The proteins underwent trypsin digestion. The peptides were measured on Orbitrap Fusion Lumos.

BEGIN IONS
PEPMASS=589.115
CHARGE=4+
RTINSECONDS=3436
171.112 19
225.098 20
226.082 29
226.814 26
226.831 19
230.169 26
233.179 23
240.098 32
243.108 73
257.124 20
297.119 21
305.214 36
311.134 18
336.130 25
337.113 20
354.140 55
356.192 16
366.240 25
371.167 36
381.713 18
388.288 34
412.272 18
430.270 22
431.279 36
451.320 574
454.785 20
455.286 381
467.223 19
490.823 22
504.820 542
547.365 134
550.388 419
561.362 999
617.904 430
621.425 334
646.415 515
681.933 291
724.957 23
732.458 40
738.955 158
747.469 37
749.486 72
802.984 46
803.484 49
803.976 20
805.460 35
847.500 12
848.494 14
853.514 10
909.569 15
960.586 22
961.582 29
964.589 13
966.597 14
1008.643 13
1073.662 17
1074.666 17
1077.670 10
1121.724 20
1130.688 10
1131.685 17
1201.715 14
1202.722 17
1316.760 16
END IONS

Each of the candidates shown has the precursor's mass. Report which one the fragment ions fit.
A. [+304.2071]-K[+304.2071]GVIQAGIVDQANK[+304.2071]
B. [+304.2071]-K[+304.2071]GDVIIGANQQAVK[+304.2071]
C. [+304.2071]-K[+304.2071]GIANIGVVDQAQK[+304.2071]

B - [+304.2071]-K[+304.2071]GDVIIGANQQAVK[+304.2071]. How many b and y ions does each candidate match? 1 for A, 14 for B and 1 for C.

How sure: near certain, 99%
Annotated peaks: 171.11 IG internal, 243.11 NQ internal, 257.12 QQ internal, 305.21 cleaved tag, 356.19 IGAN internal, 371.17 NQQ internal, 451.32 y1, 455.29 b3++, 504.82 b4++, 550.39 y2, 561.36 b5++, 617.90 b6++, 621.43 y3, 646.42 b7++, 681.93 b8++, 732.46 y4-NH3, 738.96 b9++, 749.49 y4, 802.98 b10++, 803.48 b10++ iso1, 909.57 b3, 1121.72 b5